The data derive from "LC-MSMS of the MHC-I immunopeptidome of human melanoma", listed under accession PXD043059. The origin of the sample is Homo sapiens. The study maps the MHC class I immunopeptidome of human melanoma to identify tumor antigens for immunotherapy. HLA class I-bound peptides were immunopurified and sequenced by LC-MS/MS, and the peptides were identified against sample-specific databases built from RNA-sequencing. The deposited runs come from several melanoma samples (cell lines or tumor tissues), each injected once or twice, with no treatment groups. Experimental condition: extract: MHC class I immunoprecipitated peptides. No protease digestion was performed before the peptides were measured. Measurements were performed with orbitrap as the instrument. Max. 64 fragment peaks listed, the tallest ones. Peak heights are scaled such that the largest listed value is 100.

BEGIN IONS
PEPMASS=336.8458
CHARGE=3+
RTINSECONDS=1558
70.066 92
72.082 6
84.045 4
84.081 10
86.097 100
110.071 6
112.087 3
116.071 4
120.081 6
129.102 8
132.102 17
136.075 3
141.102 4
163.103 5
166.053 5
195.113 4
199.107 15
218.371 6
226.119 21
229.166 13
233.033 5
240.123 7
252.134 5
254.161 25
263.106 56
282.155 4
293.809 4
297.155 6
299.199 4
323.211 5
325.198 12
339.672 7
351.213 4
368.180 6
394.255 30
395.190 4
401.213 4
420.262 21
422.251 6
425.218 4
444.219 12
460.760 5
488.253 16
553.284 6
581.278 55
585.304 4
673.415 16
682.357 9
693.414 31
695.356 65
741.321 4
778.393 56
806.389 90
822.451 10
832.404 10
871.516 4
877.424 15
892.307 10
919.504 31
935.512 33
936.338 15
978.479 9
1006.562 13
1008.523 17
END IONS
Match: ATDRHPQAL (fairly confident, 95%)
Calculated monoisotopic mass: 1007.5148 Da; Error: +0.7 ppm; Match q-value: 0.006; Protein: Fatty acid synthase (FASN, P49327); Residues: 1272-1280
Matched peaks: 70.066 = P immonium, 84.045 = Q-NH3 immonium, 86.097 = L/I immonium, 110.071 = H immonium, 112.087 = R-NH3 immonium, 132.102 = y1, 297.155 = internal PQA, 339.672 = b6(2+), 444.219 = b4, 553.284 = a5, 581.278 = b5, 778.393 = a7, 806.389 = b7, 877.424 = b8, 1008.523 = parent